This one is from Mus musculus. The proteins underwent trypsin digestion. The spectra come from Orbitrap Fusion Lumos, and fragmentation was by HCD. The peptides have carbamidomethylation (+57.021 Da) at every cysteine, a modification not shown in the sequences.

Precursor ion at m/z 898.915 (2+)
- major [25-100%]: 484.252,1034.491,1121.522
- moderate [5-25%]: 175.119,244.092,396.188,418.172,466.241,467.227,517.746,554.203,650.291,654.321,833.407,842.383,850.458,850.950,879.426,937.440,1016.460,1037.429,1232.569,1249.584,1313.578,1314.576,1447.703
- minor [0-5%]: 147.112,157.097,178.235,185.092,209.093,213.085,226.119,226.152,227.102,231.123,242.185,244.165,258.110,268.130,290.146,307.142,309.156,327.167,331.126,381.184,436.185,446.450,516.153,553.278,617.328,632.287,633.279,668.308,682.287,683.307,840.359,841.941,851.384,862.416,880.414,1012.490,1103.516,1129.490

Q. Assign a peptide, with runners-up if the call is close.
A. DQSSTLKHDWDPPDR, 99%

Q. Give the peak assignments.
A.
  175.119 y1
  290.146 y2
  484.252 y4
  1037.429 y8
  244.092 b2
  331.126 b3
  632.287 b6
  1313.578 b11
  466.241 y4-H2O
  467.227 y4-NH3
  879.426 b8-H2O
  880.414 b8-NH3
  554.203 internal HDWD
  1314.576 b11 isotope

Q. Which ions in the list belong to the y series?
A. y1, y2, y4 and y8.

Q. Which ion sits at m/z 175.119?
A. The peak at m/z 175.119 is assigned to y1, which represents the last residue (R), charge 1+.

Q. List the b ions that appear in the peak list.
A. b2, b3, b6 and b11.